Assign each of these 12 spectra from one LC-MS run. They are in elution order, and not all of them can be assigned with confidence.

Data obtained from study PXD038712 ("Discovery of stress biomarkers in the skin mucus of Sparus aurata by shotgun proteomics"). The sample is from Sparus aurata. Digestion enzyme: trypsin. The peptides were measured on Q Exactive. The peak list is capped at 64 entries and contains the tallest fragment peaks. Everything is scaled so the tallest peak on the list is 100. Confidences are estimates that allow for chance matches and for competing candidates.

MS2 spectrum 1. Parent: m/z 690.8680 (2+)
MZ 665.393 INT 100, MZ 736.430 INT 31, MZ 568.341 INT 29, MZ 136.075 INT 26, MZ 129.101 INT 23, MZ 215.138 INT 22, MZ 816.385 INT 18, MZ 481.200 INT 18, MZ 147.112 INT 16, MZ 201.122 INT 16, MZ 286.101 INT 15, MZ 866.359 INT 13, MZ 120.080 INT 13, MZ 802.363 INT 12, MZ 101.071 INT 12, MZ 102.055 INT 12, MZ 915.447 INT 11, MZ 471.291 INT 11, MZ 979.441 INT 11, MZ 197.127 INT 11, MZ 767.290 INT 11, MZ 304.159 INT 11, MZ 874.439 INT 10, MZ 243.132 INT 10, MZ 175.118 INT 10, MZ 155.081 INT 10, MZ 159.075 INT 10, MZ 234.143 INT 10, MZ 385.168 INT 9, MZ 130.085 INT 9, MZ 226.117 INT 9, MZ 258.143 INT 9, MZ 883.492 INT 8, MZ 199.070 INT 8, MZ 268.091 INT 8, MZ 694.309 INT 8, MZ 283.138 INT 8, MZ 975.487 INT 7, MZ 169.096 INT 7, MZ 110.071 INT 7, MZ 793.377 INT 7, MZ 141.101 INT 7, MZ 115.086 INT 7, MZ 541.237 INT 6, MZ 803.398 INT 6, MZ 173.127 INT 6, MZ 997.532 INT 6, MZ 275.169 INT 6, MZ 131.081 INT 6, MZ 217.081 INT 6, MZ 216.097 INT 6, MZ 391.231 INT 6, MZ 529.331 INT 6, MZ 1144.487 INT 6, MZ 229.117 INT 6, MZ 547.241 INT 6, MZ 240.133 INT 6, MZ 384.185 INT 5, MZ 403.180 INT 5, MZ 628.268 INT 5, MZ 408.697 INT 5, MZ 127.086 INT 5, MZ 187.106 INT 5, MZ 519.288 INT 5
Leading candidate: SAGPANFAPPPVQK
Posterior probability: 0.99
Formula: C63H97N17O18
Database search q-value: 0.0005
Order taken from the database: S1-A2, P4-A5, P11-V12
Fragment ions:
147.112  y1
275.169  y2
471.291  y4
568.341  y5
665.393  y6
736.430  y7
883.492  y8
997.532  y9
159.075  b2
216.097  b3
384.185  b5
129.101  y1-H2O
130.085  y1-NH3
258.143  y2-NH3
481.200  b6-NH3
628.268  b7-NH3
131.081  a2
226.117  int AGP
283.138  int PAN
391.231  int PPPV
519.288  int PPPVQ
101.071  Q immonium
120.080  F immonium

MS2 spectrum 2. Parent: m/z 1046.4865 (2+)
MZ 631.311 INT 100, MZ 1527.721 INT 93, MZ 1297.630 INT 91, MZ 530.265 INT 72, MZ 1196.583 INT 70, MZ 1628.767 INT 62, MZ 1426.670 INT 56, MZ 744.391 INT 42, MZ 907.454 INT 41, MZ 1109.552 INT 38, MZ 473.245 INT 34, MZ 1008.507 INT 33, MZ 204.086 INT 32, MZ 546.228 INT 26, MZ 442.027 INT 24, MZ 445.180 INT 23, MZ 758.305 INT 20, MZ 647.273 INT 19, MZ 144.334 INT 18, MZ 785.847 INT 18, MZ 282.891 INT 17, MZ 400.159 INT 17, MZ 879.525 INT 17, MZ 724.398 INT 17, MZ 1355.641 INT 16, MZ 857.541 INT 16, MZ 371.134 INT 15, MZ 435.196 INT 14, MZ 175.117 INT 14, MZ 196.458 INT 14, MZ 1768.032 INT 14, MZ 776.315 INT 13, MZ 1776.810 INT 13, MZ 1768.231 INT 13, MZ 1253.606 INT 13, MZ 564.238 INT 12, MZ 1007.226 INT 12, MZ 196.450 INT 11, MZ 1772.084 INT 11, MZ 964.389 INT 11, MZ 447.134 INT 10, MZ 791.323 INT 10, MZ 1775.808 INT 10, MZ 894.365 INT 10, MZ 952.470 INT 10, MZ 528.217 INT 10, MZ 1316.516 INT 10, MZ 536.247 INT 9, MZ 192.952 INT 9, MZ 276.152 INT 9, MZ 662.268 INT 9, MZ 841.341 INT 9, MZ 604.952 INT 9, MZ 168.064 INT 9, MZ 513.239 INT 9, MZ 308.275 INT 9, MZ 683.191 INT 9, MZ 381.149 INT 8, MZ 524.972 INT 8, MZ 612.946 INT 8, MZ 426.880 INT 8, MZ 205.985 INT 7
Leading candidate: GGGGSFTTETSTTYITGPGGSR selected as M+1
Posterior probability: 0.99
Formula: C87H135N25O35
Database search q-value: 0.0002
Order taken from the database: G1-F6, P18-S21
Fragment ions:
175.117  y1
473.245  y5
530.265  y6
631.311  y7
744.391  y8
907.454  y9
1008.507  y10
1109.552  y11
1196.583  y12
1297.630  y13
1426.670  y14
1527.721  y15
1628.767  y16
564.238  b7
513.239  y6-NH3
445.180  b6-H2O
546.228  b7-H2O
647.273  b8-H2O
776.315  b9-H2O
964.389  b11-H2O
536.247  a7

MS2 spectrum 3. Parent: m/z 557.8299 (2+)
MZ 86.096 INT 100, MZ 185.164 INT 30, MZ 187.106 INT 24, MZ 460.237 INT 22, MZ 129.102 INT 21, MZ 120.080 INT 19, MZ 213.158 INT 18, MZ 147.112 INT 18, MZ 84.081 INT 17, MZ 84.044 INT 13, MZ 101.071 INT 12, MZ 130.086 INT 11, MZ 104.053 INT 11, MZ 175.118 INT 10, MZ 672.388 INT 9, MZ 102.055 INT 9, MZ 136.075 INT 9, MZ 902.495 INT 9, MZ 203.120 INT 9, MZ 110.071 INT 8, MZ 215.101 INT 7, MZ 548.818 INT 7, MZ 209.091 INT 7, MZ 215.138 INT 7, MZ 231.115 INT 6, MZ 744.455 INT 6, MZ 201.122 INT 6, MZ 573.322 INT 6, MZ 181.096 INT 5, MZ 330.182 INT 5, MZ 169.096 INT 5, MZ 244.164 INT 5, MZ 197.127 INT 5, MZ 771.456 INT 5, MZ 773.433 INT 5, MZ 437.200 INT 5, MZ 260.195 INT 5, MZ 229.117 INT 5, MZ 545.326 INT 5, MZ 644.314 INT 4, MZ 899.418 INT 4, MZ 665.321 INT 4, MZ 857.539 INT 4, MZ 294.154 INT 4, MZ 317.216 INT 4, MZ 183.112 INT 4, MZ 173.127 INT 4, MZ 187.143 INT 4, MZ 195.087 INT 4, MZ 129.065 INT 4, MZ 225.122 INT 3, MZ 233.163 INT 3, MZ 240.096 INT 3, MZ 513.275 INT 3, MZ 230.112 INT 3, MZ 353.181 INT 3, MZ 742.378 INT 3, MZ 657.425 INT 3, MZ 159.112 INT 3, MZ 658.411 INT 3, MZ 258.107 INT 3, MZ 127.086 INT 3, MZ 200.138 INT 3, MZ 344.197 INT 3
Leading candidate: LVMVVLPSEK
Posterior probability: 0.99
Formula: C51H91N11O14S
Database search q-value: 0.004
Order taken from the database: L1-V2, P7-E9
Fragment ions:
147.112  y1
460.237  y4
573.322  y5
672.388  y6
771.456  y7
902.495  y8
213.158  b2
344.197  b3
129.102  y1-H2O
130.086  y1-NH3
185.164  a2
548.818  p-H2O++
203.120  int VM-CO
231.115  int VM
330.182  int VMV
84.044  E-H2O immonium
84.081  K-NH3 immonium
86.096  L/I immonium
102.055  E immonium
104.053  M immonium

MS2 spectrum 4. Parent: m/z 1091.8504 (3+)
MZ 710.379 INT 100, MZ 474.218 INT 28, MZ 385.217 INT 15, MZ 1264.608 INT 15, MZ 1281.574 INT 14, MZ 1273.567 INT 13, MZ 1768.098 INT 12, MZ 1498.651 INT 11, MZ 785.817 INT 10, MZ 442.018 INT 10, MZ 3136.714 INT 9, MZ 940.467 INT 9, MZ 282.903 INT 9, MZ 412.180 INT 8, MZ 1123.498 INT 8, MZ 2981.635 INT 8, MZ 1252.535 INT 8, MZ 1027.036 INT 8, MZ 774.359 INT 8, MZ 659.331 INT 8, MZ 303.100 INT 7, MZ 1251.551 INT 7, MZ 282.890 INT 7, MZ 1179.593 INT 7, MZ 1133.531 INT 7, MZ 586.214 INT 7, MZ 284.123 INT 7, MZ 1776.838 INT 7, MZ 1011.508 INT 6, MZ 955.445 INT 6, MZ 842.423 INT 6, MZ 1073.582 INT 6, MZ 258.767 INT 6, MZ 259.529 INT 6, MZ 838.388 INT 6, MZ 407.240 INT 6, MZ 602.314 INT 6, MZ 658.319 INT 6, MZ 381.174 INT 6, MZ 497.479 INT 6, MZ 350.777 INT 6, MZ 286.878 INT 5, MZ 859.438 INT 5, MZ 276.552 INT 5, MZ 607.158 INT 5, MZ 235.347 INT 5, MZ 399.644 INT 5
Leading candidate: RVEPLDPPEGSSPGEQVFVEGYEN(deam)GKPDDK selected as M+1
Posterior probability: 0.85
Formula: C142H214N36O53
Order taken from the database: R1-E3, P4-D6, P7-S12, P13-Q16, F18-V19, G21-E23, P27-K30
Fragment ions:
474.218  y4
602.314  y5
659.331  y6
774.359  y7
1123.498  y10
1252.535  y11
1498.651  y13
385.217  b3
710.379  b6
1264.608  b12
838.388  b16++
1273.567  y24-NH3++
284.123  int PEG
381.174  int PPEG
412.180  int PGEQ
658.319  int PGEQVF

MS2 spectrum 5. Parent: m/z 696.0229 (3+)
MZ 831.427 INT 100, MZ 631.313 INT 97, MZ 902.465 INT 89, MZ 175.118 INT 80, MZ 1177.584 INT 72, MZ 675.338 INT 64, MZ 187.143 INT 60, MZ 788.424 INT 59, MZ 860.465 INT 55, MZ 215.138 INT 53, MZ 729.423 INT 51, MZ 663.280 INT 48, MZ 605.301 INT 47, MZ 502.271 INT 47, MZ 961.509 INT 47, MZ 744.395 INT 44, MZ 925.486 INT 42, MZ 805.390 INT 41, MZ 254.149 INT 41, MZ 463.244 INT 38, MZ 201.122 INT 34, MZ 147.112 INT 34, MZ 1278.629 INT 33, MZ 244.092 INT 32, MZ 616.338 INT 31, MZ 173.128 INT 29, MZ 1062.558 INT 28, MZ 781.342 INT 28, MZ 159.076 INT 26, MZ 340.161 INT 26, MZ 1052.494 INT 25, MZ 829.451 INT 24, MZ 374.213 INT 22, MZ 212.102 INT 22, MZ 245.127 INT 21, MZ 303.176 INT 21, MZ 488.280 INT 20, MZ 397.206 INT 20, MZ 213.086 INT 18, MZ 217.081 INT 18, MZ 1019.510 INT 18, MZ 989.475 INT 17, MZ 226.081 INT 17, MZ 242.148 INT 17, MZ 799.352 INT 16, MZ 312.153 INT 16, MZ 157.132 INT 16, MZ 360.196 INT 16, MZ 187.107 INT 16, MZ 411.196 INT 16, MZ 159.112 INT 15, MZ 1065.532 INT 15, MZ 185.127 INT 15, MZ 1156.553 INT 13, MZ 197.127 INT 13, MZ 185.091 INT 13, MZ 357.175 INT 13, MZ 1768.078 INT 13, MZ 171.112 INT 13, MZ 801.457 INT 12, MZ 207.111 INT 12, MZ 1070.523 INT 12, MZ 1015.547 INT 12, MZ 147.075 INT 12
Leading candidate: GTIPNQASAETLASLEQAQR selected as M+1
Posterior probability: 0.98
Formula: C86H145N27O33
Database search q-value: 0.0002
Order taken from the database: G1-T2, P4-T11
Fragment ions:
175.118  y1
303.176  y2
374.213  y3
502.271  y4
631.313  y5
744.395  y6
831.427  y7
902.465  y8
1015.547  y9
605.301  y17+++
159.076  b2
254.149  b3-H2O
1052.494  b11-H2O
340.161  int PNQ
411.196  int PNQA

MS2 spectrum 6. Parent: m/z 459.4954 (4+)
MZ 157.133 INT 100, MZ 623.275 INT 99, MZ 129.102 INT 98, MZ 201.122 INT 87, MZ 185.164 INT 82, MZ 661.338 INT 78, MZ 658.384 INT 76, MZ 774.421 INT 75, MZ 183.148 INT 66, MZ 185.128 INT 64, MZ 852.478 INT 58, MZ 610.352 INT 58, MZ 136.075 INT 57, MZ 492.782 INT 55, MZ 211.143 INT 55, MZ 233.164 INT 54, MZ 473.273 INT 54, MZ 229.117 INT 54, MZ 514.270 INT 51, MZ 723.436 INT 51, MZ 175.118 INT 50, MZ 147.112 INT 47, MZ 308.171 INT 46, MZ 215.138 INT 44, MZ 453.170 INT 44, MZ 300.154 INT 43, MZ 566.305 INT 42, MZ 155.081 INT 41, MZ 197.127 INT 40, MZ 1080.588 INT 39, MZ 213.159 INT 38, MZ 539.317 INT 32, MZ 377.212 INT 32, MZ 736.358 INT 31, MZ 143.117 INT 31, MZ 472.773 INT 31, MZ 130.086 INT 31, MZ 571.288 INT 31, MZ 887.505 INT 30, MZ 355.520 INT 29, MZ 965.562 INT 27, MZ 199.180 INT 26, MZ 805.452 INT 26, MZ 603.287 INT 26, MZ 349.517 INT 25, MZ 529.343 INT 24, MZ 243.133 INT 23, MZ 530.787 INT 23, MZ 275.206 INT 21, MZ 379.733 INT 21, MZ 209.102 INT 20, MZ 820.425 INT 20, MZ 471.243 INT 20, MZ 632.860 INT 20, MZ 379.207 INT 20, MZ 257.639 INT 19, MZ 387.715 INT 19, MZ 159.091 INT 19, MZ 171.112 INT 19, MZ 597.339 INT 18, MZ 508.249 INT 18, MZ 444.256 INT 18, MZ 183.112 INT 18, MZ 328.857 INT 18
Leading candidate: AVHAEDLNPLLFHTTR selected as M+1
Posterior probability: 0.98
Formula: C82H128N24O24
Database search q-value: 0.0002
Order taken from the database: A1-V2
Fragment ions:
175.118  y1
377.212  y3
514.270  y4
257.639  y4++
661.338  y5
774.421  y6
387.715  y6++
887.505  y7
444.256  y7++
492.782  y8++
328.857  y8+++
171.112  b2
308.171  b3
379.207  b4
508.249  b5
623.275  b6
736.358  b7
1080.588  y9-H2O
597.339  y10-H2O++
143.117  a2
453.170  int HAED

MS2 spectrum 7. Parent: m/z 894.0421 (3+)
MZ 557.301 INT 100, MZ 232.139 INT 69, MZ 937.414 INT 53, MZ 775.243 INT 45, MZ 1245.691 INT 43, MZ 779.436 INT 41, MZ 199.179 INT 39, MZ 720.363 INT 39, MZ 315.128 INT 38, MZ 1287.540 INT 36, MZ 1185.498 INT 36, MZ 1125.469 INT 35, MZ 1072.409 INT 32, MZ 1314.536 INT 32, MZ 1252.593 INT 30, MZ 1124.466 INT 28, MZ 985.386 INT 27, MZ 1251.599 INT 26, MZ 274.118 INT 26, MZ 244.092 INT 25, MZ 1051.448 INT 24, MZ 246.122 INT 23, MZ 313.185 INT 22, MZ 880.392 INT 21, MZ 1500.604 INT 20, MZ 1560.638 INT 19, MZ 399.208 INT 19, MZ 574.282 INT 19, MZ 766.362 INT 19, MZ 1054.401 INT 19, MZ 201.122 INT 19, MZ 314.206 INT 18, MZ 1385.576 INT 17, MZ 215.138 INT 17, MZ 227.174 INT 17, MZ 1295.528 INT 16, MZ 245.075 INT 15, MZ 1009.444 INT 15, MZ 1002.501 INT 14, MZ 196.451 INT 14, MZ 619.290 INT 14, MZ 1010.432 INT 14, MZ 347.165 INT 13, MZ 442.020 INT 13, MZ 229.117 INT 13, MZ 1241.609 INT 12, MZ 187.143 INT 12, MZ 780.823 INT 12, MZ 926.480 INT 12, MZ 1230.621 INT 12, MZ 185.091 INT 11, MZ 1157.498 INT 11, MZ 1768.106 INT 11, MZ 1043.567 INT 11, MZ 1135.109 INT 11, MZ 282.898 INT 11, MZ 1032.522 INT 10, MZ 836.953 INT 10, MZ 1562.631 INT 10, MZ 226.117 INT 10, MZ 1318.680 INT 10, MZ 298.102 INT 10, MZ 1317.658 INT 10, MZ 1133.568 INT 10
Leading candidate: C(pyrocam)EDC(cam)ARPLSIEADENGC(cam)YPLDGR
Posterior probability: 0.70
Fragment ions:
232.139  y2
347.165  y3
557.301  y5
720.363  y6
880.392  y7
937.414  y8
1051.448  y9
1295.528  y11
775.243  b6
985.386  b8
1072.409  b9
1185.498  b10
1314.536  b11
1385.576  b12
1500.604  b13
1054.401  b9-H2O
1157.498  a10
314.206  int LSI

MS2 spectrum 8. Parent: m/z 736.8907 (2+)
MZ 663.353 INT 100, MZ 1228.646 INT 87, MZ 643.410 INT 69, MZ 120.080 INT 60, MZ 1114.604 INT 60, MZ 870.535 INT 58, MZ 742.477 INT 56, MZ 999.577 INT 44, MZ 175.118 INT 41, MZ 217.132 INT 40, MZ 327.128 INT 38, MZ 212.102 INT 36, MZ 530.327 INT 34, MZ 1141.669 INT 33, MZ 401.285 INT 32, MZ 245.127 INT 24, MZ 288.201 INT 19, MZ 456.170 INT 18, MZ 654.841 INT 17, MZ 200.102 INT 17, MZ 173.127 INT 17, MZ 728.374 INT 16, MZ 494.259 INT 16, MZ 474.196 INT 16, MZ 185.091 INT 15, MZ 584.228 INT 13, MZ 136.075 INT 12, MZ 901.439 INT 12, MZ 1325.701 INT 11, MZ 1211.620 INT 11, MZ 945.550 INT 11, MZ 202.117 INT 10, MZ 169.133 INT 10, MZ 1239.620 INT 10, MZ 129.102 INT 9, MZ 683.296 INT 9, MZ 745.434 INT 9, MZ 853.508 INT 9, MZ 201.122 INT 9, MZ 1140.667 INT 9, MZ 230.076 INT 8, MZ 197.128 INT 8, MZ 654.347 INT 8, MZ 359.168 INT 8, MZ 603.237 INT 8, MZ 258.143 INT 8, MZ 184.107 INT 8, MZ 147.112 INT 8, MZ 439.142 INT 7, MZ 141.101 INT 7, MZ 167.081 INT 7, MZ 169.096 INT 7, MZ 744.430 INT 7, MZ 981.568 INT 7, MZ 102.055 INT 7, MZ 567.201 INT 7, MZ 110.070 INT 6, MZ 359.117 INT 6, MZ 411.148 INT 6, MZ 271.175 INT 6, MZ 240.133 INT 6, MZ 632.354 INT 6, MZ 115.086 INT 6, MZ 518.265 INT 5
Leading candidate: SITGVLPYFPYSK selected as M+1
Posterior probability: 0.15
Runners-up: FPNLSQFKAHQR, probability 0.15
Different peptides fit this precursor.
Fragment ions, assuming the first:
147.112  y1
494.259  y4
901.439  y7
201.122  b2
129.102  y1-H2O
173.127  a2
120.080  F immonium
136.075  Y immonium

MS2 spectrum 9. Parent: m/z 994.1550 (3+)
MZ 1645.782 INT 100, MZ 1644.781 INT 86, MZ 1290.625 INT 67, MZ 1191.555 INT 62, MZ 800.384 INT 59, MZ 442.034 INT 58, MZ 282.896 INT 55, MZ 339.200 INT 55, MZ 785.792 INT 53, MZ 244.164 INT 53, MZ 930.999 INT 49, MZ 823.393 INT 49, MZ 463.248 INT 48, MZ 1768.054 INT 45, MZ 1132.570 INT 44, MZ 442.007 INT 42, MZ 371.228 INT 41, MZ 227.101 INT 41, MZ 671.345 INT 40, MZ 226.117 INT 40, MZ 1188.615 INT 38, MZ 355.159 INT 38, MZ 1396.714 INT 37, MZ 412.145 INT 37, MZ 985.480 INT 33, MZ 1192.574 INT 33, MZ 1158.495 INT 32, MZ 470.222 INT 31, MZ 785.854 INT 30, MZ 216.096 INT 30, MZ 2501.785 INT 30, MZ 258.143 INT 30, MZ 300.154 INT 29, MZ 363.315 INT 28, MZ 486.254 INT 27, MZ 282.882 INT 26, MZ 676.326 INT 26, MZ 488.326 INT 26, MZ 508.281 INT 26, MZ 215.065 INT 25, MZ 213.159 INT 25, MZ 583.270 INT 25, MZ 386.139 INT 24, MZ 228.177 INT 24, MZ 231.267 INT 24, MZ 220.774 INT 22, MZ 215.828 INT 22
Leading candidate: LVGSLYQEANIM(ox)PEQVEYVEAHGTGTK selected as M+1
Posterior probability: 0.85
Formula: C130H203N33O45S
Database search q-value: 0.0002
Order taken from the database: L1-V2, G3-I11, P13-Q15, E17-V19, A21-H22, G23-K27
Fragment ions:
463.248  y5
671.345  y7
800.384  y8
1191.555  y11
1290.625  y12
1644.781  y15
213.159  b2
1188.615  b11
339.200  b4-H2O
216.096  int GTG
258.143  int GSL
300.154  int VEA
355.159  int PEQ
583.270  int PEQVE
1645.782  y15 13C

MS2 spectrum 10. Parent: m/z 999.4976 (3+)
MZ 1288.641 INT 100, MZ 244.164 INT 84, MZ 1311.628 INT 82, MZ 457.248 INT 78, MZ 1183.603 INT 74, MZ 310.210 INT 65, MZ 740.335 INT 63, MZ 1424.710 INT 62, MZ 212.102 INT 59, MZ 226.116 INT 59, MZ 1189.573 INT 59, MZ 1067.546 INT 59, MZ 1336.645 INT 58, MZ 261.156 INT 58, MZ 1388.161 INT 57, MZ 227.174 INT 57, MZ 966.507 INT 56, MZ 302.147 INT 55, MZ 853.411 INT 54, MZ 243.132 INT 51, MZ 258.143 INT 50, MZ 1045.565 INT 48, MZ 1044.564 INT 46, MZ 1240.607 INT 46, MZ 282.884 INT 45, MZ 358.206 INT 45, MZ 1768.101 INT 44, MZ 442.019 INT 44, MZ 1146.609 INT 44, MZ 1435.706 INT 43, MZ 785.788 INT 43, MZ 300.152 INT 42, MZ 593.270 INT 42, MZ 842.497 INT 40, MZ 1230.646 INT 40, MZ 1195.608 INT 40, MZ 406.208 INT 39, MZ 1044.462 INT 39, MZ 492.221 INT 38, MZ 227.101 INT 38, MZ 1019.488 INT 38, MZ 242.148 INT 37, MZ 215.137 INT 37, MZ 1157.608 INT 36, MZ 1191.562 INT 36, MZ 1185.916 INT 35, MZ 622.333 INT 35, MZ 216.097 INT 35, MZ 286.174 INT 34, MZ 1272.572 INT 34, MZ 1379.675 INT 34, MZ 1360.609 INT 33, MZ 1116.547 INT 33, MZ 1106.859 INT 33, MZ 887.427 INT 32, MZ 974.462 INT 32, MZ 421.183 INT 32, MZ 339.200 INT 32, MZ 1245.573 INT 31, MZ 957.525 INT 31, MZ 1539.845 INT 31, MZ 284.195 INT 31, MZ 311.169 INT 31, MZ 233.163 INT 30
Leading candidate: MKFDVFEDFISPTTAAQTLLFTAC(cam)NK selected as M+1
Posterior probability: 0.90
Formula: C136H207N31O41S2
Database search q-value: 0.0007
Order taken from the database: M1-I10, S11-A16, N25-K26
Fragment ions:
261.156  y2
421.183  y3
492.221  y4
593.270  y5
740.335  y6
853.411  y7
966.507  y8
1067.546  y9
1195.608  y10
1272.572  b10
302.147  b5-H2O++

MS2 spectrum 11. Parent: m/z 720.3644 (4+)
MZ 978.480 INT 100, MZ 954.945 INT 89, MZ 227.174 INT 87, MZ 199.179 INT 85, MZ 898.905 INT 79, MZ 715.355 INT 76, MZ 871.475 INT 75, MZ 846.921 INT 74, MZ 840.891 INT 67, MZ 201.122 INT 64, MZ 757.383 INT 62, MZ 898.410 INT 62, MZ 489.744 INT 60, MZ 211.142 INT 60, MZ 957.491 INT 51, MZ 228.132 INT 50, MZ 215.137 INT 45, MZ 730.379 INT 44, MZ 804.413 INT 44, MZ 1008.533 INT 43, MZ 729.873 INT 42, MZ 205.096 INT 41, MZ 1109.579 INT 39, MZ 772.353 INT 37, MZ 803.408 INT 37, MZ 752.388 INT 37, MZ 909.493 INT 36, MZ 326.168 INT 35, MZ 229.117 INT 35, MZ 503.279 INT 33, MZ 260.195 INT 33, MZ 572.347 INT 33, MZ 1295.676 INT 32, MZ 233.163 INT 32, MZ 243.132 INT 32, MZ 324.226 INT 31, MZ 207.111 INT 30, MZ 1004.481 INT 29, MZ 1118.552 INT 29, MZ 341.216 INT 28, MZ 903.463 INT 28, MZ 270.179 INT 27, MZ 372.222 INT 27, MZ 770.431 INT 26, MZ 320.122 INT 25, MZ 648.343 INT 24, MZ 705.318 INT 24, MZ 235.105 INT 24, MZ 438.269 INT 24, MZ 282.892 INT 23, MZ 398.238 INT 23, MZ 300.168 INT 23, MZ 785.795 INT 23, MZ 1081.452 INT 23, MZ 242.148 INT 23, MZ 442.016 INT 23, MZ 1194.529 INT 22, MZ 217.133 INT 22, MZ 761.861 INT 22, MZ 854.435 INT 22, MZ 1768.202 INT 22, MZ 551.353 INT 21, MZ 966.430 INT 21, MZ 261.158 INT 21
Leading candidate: GFDPLLNLVLDGTIEYMRDPDDQLK selected as M+1
Posterior probability: 0.98
Formula: C128H201N31O42S
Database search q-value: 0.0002
Order taken from the database: G1-F2, P4-N7, G12-T13, E15-D19, P20-D21, D22-Q23, L24-K25
Fragment ions:
260.195  y2
503.279  y4
715.355  y6
705.318  y11++
761.861  y12++
840.891  y14++
898.410  y15++
954.945  y16++
1004.481  y17++
205.096  b2
320.122  b3
757.383  b7
324.226  int PLL
326.168  int DPL
341.216  int LLN
438.269  int PLLN
551.353  int PLLNL
898.905  y15++ 13C

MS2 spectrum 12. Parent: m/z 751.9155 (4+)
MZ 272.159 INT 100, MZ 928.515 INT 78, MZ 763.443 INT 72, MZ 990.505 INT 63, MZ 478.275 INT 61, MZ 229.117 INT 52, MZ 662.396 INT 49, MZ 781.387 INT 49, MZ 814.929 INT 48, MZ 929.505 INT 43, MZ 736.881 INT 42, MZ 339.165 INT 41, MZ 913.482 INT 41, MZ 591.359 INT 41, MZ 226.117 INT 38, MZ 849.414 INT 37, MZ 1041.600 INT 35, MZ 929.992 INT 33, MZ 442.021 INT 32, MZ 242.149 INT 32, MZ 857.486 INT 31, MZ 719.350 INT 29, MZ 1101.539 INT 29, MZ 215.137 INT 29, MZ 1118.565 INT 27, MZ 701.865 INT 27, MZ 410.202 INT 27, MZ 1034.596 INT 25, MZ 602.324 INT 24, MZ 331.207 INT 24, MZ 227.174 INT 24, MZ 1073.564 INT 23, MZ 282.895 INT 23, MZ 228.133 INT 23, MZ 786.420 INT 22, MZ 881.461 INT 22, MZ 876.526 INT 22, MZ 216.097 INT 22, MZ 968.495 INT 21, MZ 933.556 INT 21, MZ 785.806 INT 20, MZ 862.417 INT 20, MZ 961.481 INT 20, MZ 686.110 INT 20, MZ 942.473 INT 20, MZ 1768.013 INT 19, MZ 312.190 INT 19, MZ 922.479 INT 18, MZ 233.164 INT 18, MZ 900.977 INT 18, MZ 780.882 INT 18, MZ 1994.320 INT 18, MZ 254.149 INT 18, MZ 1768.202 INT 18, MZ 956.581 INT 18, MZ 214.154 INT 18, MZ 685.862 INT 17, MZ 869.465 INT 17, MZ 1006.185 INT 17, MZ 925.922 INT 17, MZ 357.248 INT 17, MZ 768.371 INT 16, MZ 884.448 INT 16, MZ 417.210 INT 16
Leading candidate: VEPQLVDGHLSHFLGAVGITGLTALFGVR selected as M+1
Posterior probability: 0.80
Runners-up: VEPQ(deam)LVDGHLSHFLGAVGITGLTALFGVR, probability 0.10
A deamidated peptide is hard to tell from a heavier isotope of the unmodified one.
Fragment ions, assuming the first:
331.207  y3
478.275  y4
591.359  y5
662.396  y6
763.443  y7
876.526  y8
933.556  y9
1034.596  y10
229.117  b2